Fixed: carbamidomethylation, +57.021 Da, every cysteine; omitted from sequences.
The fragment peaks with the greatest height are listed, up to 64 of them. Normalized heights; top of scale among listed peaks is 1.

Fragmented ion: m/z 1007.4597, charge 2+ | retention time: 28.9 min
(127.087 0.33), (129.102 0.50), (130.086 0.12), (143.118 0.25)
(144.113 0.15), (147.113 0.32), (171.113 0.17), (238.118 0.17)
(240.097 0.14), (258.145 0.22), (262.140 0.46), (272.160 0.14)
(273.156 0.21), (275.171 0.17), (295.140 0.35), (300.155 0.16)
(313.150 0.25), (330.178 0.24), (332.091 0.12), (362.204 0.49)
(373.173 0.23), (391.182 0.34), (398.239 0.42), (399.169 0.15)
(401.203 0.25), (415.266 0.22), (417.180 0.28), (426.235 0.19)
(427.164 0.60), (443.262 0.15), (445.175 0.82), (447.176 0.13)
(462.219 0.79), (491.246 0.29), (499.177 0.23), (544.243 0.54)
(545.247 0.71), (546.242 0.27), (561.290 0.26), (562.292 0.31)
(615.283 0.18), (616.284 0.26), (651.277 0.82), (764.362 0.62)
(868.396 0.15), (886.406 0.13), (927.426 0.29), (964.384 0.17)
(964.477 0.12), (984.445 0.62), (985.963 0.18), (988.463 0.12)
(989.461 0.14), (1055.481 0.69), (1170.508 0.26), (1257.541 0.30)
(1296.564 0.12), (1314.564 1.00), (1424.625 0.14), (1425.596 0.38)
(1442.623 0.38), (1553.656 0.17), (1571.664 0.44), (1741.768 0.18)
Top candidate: (+43.01)-KTGIEQGSDAGYLCESQK
Confidence: very high, 99%
Alternative assignments: nothing close
Chemical formula: C82H132N24O33S
Calculated mass: 2012.9109 Da
Precursor error: -3.0 ppm
Matched intensity: 54%
Bond coverage: 16 of 17
Protein match: Trifunctional enzyme subunit alpha, mitochondrial (HADHA, P40939)
Residues: 309-326
Order taken from the database: K1-T2
Assigned peaks: [(129.102, "y1-H2O"), (130.086, "y1-NH3"), (143.118, "internal GI-CO"), (144.113, "a1"), (147.113, "y1"), (171.113, "internal GI"), (258.145, "y2-NH3"), (272.160, "internal TGI"), (273.156, "b2"), (275.171, "y2"), (300.155, "internal GIE"), (313.150, "b3-NH3"), (330.178, "b3"), (362.204, "y3"), (401.203, "internal TGIE"), (415.266, "a4"), (426.235, "b4-NH3"), (443.262, "b4"), (491.246, "y4"), (651.277, "y5"), (764.362, "y6"), (927.426, "y7"), (984.445, "y8"), (1055.481, "y9"), (1170.508, "y10"), (1257.541, "y11"), (1296.564, "y12-H2O"), (1314.564, "y12"), (1425.596, "y13-NH3"), (1442.623, "y13"), (1553.656, "y14-H2O"), (1571.664, "y14"), (1741.768, "y16")]

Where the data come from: The sample comes from Homo sapiens. Conditions of this sample: clinical group: histologically normal; time: adult; material: monocytes; extract: basic reversed-phase peptide fractionation; method: basic reversed-phase fractionation, LTQ Orbitrap Elite; fraction: 15. Dissociation method: HCD.